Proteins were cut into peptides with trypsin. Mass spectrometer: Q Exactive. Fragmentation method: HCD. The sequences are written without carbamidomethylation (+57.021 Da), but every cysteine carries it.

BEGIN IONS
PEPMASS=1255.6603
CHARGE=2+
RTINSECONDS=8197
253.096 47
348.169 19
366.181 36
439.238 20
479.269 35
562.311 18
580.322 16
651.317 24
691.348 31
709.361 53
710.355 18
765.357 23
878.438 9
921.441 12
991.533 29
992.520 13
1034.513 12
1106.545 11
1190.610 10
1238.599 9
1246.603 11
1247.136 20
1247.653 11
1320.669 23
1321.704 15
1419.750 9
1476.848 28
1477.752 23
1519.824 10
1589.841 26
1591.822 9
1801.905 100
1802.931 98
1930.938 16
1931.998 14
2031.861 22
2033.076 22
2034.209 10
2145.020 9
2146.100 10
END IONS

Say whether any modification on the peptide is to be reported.
None to report.

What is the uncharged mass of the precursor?
2509.306 Da, the result of (m/z minus 1.00728) times 2.

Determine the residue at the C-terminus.
Arginine, written R.

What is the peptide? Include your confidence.
HDLLTEPDLGVTIDLINPDTYR
Chance of being right: 0.99

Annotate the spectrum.
mz,ion
1801.905,y16
709.361,b6
253.096,b2
366.181,b3
479.269,b4
691.348,b6-H2O
991.533,y8
1589.841,y14
651.317,y5
1320.669,y11
765.357,y6
1247.136,prec-NH3^2
439.238,y3
348.169,b3-H2O
562.311,b5-H2O
1930.938,y17
580.322,b5
921.441,b8
1034.513,b9
1106.545,y9
1190.610,b11
1419.750,y12
878.438,y7

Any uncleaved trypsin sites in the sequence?
Count: 0.

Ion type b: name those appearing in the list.
b2, b3, b4, b5, b6, b8, b9 and b11.

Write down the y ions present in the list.
y3, y5, y6, y7, y8, y9, y11, y12, y14, y16 and y17.